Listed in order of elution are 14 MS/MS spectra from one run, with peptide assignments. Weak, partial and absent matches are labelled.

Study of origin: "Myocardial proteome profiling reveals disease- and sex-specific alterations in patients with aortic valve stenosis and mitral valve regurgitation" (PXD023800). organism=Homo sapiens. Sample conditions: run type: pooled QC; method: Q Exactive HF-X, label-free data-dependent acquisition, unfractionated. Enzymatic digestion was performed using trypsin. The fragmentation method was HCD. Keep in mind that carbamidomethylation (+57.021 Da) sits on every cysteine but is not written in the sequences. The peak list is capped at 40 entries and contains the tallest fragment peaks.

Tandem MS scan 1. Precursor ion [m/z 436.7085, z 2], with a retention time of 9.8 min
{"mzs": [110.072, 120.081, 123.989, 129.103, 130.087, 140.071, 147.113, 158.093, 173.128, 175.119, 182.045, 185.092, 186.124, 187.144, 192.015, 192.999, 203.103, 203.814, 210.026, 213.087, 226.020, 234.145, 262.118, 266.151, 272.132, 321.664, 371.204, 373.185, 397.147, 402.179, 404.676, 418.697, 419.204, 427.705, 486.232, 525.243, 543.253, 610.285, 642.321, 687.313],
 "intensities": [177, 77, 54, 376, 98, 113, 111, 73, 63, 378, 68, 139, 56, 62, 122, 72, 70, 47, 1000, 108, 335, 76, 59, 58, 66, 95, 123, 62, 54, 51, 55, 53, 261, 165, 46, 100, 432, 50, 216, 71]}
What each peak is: 147.113 y1 +K, 234.145 y2 +S, 371.204 y3 +H, 486.232 y4 +D, 543.253 y5 +G, 272.132 y5²⁺, 642.321 y6 +V, 321.664 y6²⁺, 129.103 y1-H2O, 130.087 y1-NH3, 525.243 y5-H2O, 213.087 b2-H2O, 203.103 a2, 427.705 precursor-H2O²⁺, 397.147 GDHS internal, 110.072 Imm-H
Peptide candidates:
  ETVGDHSK - 0.99
Modifications: none

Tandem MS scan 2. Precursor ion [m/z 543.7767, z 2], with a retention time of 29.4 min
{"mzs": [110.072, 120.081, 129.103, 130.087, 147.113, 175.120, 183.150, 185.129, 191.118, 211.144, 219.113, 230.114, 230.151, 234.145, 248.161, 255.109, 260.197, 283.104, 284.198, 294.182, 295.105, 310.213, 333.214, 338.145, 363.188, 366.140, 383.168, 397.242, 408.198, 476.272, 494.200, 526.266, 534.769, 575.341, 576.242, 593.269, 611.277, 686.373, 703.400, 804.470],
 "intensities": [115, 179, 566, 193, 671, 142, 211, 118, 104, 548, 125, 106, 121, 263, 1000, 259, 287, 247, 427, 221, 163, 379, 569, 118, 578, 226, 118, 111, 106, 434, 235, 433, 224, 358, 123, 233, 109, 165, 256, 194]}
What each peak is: 147.113 y1 +K, 248.161 y2 +T, 363.188 y3 +D, 476.272 y4 +I, 575.341 y5 +V, 703.400 y6 +Q, 283.104 b4, 611.277 b7 +TQV, 129.103 y1-H2O, 130.087 y1-NH3, 230.151 y2-H2O, 686.373 y6-NH3, 366.140 b5-H2O, 494.200 b6-H2O, 593.269 b7-H2O, 255.109 a4, 534.769 precursor-H2O²⁺, 230.114 TQ internal
Peptide candidates:
  AD(-18.01)GGTQVIDTK - 0.75
  ADGGT(-18.01)QVIDTK - 0.10
The fragments leave the site open.

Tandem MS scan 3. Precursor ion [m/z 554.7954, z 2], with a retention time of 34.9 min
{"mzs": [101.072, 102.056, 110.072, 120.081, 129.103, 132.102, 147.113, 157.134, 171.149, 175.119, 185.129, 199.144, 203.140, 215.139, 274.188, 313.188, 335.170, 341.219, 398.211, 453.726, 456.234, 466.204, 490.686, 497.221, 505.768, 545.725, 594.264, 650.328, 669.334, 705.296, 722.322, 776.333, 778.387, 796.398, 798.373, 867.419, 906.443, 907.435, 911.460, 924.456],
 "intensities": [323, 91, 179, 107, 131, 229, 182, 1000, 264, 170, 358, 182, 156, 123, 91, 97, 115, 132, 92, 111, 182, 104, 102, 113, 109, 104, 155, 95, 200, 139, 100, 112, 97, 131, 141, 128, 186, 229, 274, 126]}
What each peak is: 132.102 y1 +L, 203.140 y2 +A, 796.398 y7, 924.456 y8 +Q, 185.129 b2 +AL, 313.188 b3 +Q, 650.328 b6 +EAH, 778.387 b7 +Q, 906.443 b8 +Q, 453.726 b8²⁺, 907.435 y8-NH3, 157.134 a2, 466.204 QEAH internal, 101.072 Imm-Q, 102.056 Imm-E, 110.072 Imm-H
Peptide candidates:
  ALQEAHQQAL - 0.90
Modifications: none

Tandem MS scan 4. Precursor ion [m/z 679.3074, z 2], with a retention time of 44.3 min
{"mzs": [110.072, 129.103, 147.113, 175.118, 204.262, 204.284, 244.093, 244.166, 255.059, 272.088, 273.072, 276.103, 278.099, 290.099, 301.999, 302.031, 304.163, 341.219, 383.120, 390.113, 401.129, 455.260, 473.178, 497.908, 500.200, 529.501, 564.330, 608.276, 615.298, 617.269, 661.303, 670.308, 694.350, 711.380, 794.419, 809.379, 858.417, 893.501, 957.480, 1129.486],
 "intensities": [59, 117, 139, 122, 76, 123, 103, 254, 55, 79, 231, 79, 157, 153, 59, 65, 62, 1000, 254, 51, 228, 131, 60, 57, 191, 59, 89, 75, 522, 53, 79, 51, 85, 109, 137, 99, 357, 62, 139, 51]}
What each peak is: 147.113 y1 +K, 244.166 y2 +P, 341.219 y3 +P, 455.260 y4 +N, 711.380 y6 +QQ, 858.417 y7 +M(+15.99), 957.480 y8 +V, 273.072 b2 +(+27.99)-ED, 401.129 b3 +Q, 500.200 b4 +V, 129.103 y1-H2O, 694.350 y6-NH3, 794.419 y7-CH4SO, 255.059 b2-H2O, 383.120 b3-H2O, 670.308 precursor-H2O²⁺, 244.093 DQ internal, 276.103 M(+15.99)Q internal
Peptide candidates:
  (+27.99)-EDQVM(+15.99)QQNPPK - 0.80

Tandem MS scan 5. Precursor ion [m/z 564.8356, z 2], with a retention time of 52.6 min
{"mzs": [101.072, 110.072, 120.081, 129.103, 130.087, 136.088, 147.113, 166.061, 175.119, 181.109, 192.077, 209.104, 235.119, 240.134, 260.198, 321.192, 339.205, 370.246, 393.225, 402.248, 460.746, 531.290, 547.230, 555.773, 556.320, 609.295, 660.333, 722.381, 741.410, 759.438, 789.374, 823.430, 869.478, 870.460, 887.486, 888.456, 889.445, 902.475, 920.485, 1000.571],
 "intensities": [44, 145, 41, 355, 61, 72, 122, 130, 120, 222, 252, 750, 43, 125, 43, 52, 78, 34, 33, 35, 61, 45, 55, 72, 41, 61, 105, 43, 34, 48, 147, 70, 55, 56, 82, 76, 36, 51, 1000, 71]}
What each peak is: 147.113 y1 +K, 260.198 y2 +L, 887.486 y7, 1000.571 y8 +L, 370.246 b3 +KLQ, 741.410 b6 +EEI, 869.478 b7 +Q, 129.103 y1-H2O, 130.087 y1-NH3, 870.460 y7-NH3, 556.320 precursor-NH3²⁺, 101.072 Imm-Q
Peptide candidates:
  KLQEEIQLK - 0.90
Modifications: none

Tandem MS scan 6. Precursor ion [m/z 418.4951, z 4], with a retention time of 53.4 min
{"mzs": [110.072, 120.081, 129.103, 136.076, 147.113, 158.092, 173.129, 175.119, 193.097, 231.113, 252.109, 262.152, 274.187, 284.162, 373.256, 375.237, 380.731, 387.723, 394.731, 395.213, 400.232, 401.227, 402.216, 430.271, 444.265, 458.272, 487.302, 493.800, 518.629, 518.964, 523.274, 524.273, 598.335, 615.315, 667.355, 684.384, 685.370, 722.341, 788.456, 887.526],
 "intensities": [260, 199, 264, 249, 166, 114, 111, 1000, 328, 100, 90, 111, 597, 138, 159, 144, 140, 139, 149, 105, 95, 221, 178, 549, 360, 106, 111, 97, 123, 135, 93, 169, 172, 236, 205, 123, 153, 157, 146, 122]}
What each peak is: 175.119 y1 +R, 274.187 y2 +V, 373.256 y3 +V, 487.302 y5 +GG, 685.370 y7 +Q(-17.03)S, 387.723 b8²⁺, 887.526 b9 +I, 444.265 b9²⁺, 493.800 b10²⁺ +V, 158.092 y1-NH3, 667.355 y7-H2O, 129.103 a2, 252.109 GGH internal, 110.072 Imm-H
Peptide candidates:
  VGGHLRPGIVQ(-17.03)SGGVVR - 0.40

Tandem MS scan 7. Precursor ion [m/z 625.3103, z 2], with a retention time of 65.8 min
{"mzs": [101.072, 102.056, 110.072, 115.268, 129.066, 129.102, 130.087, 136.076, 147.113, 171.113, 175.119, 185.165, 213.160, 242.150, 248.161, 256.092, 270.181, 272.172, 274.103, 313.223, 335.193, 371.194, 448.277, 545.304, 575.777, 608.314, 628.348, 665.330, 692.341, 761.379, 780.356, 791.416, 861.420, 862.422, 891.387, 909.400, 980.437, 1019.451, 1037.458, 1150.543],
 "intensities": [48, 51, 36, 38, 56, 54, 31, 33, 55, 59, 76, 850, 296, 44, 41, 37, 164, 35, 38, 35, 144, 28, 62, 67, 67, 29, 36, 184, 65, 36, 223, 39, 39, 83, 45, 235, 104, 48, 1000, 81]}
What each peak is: 147.113 y1 +K, 248.161 y2 +T, 335.193 y3 +S, 448.277 y4 +I, 608.314 y5 +C, 665.330 y6 +G, 780.356 y7 +D, 909.400 y8 +E, 980.437 y9 +A, 1037.458 y10 +G, 1150.543 y11 +L, 575.777 y11²⁺, 213.160 b2 +VL, 270.181 b3 +G, 129.102 y1-H2O, 130.087 y1-NH3, 891.387 y8-H2O, 1019.451 y10-H2O, 185.165 a2, 101.072 GA-CO internal, 129.066 GA internal, 171.113 LG internal, 242.150 LGA internal, 371.194 LGAE internal, 102.056 Imm-E
Peptide candidates:
  VLGAEDGCISTK - 0.99
Modifications: only the fixed ones

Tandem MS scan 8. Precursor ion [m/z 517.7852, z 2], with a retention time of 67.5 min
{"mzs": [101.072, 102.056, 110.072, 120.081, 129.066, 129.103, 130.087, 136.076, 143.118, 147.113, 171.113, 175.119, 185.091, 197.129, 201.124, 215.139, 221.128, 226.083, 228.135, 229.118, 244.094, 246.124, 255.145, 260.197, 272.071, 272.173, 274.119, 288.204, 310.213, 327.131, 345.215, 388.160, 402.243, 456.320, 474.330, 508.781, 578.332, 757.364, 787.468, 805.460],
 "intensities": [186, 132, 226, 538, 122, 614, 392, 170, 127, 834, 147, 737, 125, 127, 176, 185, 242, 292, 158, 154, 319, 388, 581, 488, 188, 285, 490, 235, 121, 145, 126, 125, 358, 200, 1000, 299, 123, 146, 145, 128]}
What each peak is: 147.113 y1 +K, 260.197 y2 +I, 578.332 y4 +QW(+3.99), 805.460 y6 +NL, 129.103 y1-H2O, 130.087 y1-NH3, 327.131 b3-NH3, 757.364 b6-H2O, 101.072 a1, 508.781 precursor-H2O²⁺
Peptide candidates:
  QTNLQW(+3.99)IK - 0.90
Modifications: oxidation to kynurenine on W6

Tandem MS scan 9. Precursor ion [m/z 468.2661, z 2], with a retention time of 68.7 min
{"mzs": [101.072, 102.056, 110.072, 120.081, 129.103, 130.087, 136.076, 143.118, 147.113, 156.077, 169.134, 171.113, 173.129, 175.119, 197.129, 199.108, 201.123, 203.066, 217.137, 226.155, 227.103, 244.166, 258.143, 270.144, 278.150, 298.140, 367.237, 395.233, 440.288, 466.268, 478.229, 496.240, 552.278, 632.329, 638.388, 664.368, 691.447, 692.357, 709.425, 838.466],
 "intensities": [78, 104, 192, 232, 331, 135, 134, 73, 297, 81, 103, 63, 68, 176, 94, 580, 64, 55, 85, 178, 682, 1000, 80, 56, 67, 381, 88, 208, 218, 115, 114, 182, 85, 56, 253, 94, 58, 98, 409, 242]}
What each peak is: 147.113 y1 +K, 244.166 y2 +P, 440.288 y4 +PV, 638.388 y6 +PT, 709.425 y7 +A, 838.466 y8 +E, 227.103 b2 +PE, 298.140 b3 +A, 496.240 b5 +PT, 692.357 b7 +PV, 129.103 y1-H2O, 130.087 y1-NH3, 226.155 y2-H2O, 478.229 b5-H2O, 199.108 a2, 270.144 a3, 664.368 a7, 169.134 PV-CO internal, 197.129 PV internal, 102.056 Imm-E
Peptide candidates:
  PEAPTPVPK - 0.99
Modifications: none

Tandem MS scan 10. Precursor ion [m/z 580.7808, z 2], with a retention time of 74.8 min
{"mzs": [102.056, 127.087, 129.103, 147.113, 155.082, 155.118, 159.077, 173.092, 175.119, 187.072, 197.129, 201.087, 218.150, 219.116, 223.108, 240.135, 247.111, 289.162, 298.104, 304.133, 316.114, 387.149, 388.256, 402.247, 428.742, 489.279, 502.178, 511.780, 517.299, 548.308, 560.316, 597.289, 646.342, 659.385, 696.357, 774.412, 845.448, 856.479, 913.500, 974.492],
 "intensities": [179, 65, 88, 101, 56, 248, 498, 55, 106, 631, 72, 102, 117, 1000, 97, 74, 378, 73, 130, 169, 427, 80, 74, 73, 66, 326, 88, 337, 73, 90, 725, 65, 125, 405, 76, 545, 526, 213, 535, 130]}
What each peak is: 175.119 y1 +R, 289.162 y2 +N, 402.247 y3 +L, 489.279 y4 +S, 560.316 y5 +A, 659.385 y6 +V, 774.412 y7 +D, 845.448 y8 +A, 974.492 y9 +E, 187.072 b2 +DA, 316.114 b3 +E, 387.149 b4 +A, 502.178 b5 +D, 298.104 b3-H2O, 159.077 a2, 173.092 AE-CO internal, 201.087 AE internal, 102.056 Imm-E
Peptide candidates:
  DAEADVASLNR - 0.99
Modifications: none

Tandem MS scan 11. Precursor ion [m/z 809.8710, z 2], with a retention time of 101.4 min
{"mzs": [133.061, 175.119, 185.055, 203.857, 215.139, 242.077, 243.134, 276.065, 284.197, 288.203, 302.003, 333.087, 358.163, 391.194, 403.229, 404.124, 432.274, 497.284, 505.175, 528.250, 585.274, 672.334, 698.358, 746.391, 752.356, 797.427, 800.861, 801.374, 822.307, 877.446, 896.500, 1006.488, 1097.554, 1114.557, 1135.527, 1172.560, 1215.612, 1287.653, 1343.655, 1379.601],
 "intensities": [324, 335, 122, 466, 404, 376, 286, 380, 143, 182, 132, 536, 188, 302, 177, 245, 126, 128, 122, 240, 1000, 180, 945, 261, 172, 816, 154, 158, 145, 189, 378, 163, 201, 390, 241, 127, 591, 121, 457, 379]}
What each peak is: 175.119 y1 +R, 391.194 y3 +SE, 528.250 y4 +H, 585.274 y5 +G, 698.358 y6 +L, 797.427 y7 +V, 896.500 y8 +V, 1114.557 y9 +W(+31.99), 1215.612 y10 +T, 672.334 y12²⁺ +GA, 752.356 y13²⁺ +C, 276.065 b2 +DC, 333.087 b3 +G, 404.124 b4 +A, 505.175 b5 +T, 822.307 b7 +W(+31.99)V, 800.861 precursor-H2O²⁺
Peptide candidates:
  DCGATW(+31.99)VVLGHSER - 0.90
Modifications: dioxidation on W6

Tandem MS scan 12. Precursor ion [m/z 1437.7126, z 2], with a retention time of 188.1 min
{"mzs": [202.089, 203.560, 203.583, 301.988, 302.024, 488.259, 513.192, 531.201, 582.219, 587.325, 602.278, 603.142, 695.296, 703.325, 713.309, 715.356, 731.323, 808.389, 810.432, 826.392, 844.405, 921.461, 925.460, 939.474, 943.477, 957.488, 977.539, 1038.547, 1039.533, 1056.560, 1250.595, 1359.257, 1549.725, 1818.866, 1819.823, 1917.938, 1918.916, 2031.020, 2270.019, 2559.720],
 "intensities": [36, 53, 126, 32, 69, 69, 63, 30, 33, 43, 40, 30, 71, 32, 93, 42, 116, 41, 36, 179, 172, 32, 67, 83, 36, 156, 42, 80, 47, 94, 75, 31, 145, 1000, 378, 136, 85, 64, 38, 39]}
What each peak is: 488.259 y4, 587.325 y5 +V, 1549.725 y14, 1818.866 y17 +PAT, 1917.938 y18 +V, 2031.020 y19 +I, 531.201 b5, 731.323 b7 +SL, 844.405 b8 +I, 957.488 b9 +I, 1056.560 b10 +V, 513.192 b5-H2O, 713.309 b7-H2O, 826.392 b8-H2O, 939.474 b9-H2O, 1038.547 b10-H2O, 1039.533 b10-NH3, 703.325 a7
Peptide candidates:
  EDGTQSLIIVPATPSDSGEW(+3.99)TVVAQNR - 0.35

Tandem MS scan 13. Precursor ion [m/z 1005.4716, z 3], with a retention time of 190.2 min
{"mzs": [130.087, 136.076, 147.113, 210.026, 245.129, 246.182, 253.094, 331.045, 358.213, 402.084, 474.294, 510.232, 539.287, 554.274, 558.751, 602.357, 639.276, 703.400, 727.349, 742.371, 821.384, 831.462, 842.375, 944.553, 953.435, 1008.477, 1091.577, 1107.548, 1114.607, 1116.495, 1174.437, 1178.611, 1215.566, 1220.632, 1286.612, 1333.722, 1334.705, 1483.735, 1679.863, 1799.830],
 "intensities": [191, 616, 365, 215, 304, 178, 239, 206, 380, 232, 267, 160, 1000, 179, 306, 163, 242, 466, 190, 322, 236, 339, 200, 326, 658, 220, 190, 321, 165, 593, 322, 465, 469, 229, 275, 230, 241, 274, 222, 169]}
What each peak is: 147.113 y1 +K, 246.182 y2 +V, 474.294 y4 +DL, 602.357 y5 +Q, 703.400 y6 +T, 831.462 y7 +Q, 944.553 y8 +L, 1091.577 y9 +M(+15.99), 1178.611 y10 +S, 821.384 y13²⁺ +W(+31.99)NM, 1799.830 y15 +AS, 253.094 b2 +DH, 510.232 b5 +SVA, 639.276 b6 +E, 953.435 b9 +SLN, 1116.495 b10 +Y, 558.751 b10²⁺, 1215.566 b11 +V, 1286.612 b12 +A, 130.087 y1-NH3, 1114.607 y10-CH4SO, 136.076 Imm-Y
Peptide candidates:
  DHSVAESLNYVASW(+31.99)NMSM(+15.99)LQTQDLVK - 0.75
  DHSVAESLNYVASWNM(+31.99)SM(+15.99)LQTQDLVK - 0.05
The fragments leave the site open.

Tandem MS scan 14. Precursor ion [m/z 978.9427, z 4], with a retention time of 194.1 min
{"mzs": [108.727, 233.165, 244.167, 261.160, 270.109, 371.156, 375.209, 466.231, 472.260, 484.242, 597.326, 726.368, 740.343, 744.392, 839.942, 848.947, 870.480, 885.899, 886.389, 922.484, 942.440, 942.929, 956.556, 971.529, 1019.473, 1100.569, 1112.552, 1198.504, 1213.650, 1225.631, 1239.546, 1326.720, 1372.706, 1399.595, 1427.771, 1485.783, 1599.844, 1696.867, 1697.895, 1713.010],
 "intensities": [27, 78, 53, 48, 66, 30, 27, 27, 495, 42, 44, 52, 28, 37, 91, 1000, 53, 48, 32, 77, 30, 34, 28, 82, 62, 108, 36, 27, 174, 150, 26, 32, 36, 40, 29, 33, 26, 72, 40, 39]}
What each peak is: 1239.546 y11, 1399.595 y12 +C, 885.899 b15²⁺, 942.440 b16²⁺ +L, 1019.473 b18-H2O²⁺
Peptide candidates:
  DDKPVNCHQYDGLVELATICALCNDSALDYNEAK isolated at M+1 - 0.25
  DDKPVN(+0.98)CHQYDGLVELATICALCNDSALDYNEAK - 0.20
  DDKPVNCHQ(+0.98)YDGLVELATICALCNDSALDYNEAK - 0.05